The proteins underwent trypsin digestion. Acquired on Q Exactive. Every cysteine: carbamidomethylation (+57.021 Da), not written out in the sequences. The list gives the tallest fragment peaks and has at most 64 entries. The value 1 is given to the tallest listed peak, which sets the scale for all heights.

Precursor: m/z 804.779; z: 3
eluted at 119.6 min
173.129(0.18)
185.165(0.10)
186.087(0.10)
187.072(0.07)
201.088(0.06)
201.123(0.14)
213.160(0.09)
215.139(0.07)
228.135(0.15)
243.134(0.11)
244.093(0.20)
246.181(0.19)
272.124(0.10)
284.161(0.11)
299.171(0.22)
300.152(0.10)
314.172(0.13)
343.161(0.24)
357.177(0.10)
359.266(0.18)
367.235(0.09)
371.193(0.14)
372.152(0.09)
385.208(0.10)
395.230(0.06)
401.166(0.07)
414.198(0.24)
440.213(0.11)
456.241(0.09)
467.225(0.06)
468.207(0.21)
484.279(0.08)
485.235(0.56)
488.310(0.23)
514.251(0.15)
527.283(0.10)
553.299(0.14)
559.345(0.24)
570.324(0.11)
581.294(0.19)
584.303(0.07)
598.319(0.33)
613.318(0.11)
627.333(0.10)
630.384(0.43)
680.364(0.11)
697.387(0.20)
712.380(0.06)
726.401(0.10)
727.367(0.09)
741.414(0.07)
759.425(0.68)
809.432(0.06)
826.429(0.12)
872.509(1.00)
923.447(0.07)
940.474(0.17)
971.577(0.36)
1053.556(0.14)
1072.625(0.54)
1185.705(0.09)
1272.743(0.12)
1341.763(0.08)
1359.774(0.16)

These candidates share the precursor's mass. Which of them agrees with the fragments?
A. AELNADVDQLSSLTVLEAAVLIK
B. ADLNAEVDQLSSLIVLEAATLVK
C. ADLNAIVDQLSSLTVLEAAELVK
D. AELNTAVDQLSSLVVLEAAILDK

It's C: ADLNAIVDQLSSLTVLEAAELVK. Matches (b and y ions) = 2 for A, 6 for B, 20 for C and 8 for D.

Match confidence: 99%
Peak identities: 173.129 [internal LS-CO]; 185.165 [internal IV-CO]; 186.087 [internal NA]; 187.072 [b2]; 201.088 [internal EA]; 201.123 [internal LS]; 213.160 [internal IV]; 215.139 [internal LT]; 228.135 [internal LN]; 243.134 [internal LE]; 244.093 [internal DQ]; 246.181 [y2]; 272.124 [internal EAA]; 299.171 [internal LNA]; 300.152 [b3]; 314.172 [internal LEA]; 343.161 [internal DLN]; 357.177 [internal DQL]; 359.266 [y3]; 385.208 [internal LEAA]; 401.166 [internal EAAE]; 414.198 [b4]; 467.225 [b5-H2O]; 468.207 [b5-NH3]; 485.235 [b5]; 488.310 [y4]; 559.345 [y5]; 570.324 [a6]; 581.294 [b6-NH3]; 598.319 [b6]; 630.384 [y6]; 680.364 [b7-NH3]; 697.387 [b7]; 741.414 [y7-H2O]; 759.425 [y7]; 872.509 [y8]; 923.447 [b9-NH3]; 940.474 [b9]; 971.577 [y9]; 1053.556 [b10]; 1072.625 [y10]; 1185.705 [y11]; 1272.743 [y12]; 1341.763 [y13-H2O]; 1359.774 [y13]